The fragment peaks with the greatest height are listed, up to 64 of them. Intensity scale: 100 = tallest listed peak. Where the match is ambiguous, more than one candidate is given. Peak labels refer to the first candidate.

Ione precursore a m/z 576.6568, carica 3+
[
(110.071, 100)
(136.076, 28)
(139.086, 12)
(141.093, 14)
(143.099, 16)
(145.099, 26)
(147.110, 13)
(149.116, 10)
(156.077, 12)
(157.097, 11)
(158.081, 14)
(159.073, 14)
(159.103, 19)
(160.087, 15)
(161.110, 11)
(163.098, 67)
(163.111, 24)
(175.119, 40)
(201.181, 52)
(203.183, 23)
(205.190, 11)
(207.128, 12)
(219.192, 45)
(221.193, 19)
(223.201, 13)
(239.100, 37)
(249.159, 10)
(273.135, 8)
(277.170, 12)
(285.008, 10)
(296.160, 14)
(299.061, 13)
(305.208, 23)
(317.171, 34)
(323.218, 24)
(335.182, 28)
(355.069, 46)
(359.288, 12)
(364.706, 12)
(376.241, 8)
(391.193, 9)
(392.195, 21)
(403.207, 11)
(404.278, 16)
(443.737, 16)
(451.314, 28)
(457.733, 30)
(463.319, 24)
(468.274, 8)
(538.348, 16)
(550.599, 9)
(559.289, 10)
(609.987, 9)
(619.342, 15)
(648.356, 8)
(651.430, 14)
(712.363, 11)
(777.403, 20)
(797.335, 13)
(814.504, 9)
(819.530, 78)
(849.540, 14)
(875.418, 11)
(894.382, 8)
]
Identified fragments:
451.314,y1 +K[iTRAQ8plex]
538.348,y2 +S
651.430,y3 +L
814.504,y4 +Y
648.356,b3 +[iTRAQ8plex]-SQQ
777.403,b4 +E
457.733,b5 2+ +H
110.071,Imm-H
136.076,Imm-Y
Top hit: [iTRAQ8plex]-SQQEHYLSK[iTRAQ8plex]
Estimated probability: 0.80

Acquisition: Sample species: Penaeus vannamei. The sample: material: hepatopancreas; treatment: white spot syndrome virus infection; time: 12 h post infection. Digestion was done with trypsin. Acquired on Q Exactive HF.